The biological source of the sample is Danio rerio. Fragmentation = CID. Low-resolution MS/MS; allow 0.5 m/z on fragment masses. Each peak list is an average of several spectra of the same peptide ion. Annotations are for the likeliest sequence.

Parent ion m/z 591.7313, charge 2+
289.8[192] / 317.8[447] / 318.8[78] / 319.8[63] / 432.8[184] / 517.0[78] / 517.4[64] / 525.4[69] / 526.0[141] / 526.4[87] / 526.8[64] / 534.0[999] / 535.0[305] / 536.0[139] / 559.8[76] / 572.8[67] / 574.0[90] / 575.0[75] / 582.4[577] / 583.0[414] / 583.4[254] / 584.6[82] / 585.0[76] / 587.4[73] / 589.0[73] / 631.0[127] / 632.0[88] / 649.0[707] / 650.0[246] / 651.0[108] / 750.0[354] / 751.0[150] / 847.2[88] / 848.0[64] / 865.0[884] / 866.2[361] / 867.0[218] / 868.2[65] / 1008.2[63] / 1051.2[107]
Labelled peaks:
m/z 534.0: y4
m/z 865.0: y7
m/z 649.0: y5
m/z 582.4: precursor-H2O++
m/z 317.8: b2
m/z 750.0: y6
m/z 535.0: y4 13C
m/z 650.0: y5 13C
m/z 289.8: y2 or a2
m/z 432.8: b3
m/z 751.0: y6 13C
m/z 526.0: y8++
m/z 631.0: b5-H2O or y5-H2O
m/z 1051.2: y8
m/z 847.2: y7-H2O
m/z 1008.2: b8
First choice: MWDTDPM(ox)DR [99%]
Monoisotopic mass: 1181.4481 Da | Backbone bonds with an ion: 6 of 8